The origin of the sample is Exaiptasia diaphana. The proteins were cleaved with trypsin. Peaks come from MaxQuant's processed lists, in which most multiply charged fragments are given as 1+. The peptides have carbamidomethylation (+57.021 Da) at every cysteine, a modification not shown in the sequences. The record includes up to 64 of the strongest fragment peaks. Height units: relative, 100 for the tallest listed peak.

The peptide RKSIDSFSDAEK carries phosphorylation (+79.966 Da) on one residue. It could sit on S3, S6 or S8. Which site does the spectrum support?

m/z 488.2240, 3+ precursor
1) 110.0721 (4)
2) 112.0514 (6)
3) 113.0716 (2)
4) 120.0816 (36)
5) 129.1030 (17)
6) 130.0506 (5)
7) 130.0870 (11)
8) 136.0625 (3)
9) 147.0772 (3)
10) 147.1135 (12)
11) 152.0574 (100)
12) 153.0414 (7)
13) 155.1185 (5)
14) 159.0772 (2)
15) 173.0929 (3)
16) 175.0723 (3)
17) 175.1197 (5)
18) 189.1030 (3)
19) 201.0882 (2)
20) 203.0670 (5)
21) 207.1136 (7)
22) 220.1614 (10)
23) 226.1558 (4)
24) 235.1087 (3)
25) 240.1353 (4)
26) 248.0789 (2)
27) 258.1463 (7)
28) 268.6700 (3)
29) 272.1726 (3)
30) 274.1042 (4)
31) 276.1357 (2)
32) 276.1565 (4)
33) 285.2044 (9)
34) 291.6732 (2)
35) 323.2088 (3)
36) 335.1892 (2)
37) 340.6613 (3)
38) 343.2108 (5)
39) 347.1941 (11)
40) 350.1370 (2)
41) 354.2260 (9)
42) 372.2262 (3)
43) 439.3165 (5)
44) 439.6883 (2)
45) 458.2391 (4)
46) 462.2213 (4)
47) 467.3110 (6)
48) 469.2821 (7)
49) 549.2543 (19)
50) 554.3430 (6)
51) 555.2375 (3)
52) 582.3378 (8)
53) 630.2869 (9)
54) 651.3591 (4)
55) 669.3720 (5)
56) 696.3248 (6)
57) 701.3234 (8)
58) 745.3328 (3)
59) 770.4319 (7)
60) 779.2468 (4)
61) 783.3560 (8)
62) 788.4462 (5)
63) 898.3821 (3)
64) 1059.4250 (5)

There is a fit between b5^2 at 340.6613, y7 at 783.3560 and y8 at 898.3821 and S3, and none between b5^2 at 340.6613, y7 at 783.3560 and y8 at 898.3821 and S6. A modification at S3 accounts for y5 at 549.2543, y6 at 696.3248 and y7 at 783.3560, whereas one at S8 does not. It sits on S3: RKS[+79.9663]IDSFSDAEK.

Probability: 99%
Marked peaks:
120.08	imm(F)
129.10	y1-H2O
130.09	y1-NH3
147.11	y1
258.15	y2-H2O
274.10	internal SDA
276.16	y2
285.20	b2
291.67	b5-H3PO4^2
335.19	b6-H3PO4^2
340.66	b5^2
347.19	y3
350.14	internal DSF
354.23	b3-H3PO4
462.22	y4
467.31	b4-H3PO4
549.25	y5
582.34	b5-H3PO4
669.37	b6-H3PO4
696.32	y6
783.36	y7
898.38	y8